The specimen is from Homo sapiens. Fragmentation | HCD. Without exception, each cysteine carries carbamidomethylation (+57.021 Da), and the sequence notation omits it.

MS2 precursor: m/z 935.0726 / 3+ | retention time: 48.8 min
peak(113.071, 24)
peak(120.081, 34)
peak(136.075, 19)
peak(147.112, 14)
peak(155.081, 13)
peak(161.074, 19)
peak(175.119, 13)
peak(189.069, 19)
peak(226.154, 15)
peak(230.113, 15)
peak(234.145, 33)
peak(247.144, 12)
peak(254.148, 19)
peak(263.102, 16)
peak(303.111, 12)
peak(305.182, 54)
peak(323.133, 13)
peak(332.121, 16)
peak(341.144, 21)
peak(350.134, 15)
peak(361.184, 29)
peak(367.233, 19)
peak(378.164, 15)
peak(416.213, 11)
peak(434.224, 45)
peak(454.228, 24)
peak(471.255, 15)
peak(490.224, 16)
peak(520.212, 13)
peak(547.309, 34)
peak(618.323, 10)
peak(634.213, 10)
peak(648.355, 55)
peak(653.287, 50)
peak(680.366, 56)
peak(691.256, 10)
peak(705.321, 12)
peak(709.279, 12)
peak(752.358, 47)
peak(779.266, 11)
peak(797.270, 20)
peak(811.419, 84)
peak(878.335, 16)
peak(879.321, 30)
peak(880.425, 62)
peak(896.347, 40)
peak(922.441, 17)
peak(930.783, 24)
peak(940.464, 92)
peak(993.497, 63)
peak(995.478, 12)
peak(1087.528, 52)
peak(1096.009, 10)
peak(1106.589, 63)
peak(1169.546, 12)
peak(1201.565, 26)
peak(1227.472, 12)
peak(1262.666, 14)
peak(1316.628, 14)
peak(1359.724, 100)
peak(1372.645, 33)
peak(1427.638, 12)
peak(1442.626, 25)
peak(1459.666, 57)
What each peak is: 120.081 -> imm(F), 136.075 -> imm(Y), 147.112 -> y1+, 161.074 -> a2+, 189.069 -> b2+, 234.145 -> y2+, 247.144 -> int VF, 263.102 -> int FD, 303.111 -> b3+, 305.182 -> y3+, 332.121 -> int FDS-H2O, 350.134 -> int FDS, 378.164 -> int DYV, 416.213 -> y4-H2O+, 434.224 -> y4+, 547.309 -> y5+, 634.213 -> b6+, 648.355 -> y6+, 779.266 -> b7-H2O+, 797.270 -> b7+, 811.419 -> y7+, 878.335 -> b8-H2O+, 879.321 -> b8-NH3+, 896.347 -> b8+, 922.441 -> y8-H2O+, 940.464 -> y8+, 1087.528 -> y9+, 1201.565 -> y10+, 1227.472 -> b11-H2O+, 1372.645 -> y12+, 1442.626 -> y13-NH3+, 1459.666 -> y13+
Candidate sequences: {"GMNSEDYVFDSVSGNNFEYTLEASK": 0.99}
Modifications: none
Monoisotopic mass: 2802.1967 Da
Mass error: -0.2 ppm
Protein match: Grainyhead-like protein 1 homolog (GRHL1, Q9NZI5)
Residues: 236-260
Measured neutral mass: 2802.196 Da
Order not shown by the fragments: G1-M2, S4-D6, F9-V12, G14-N15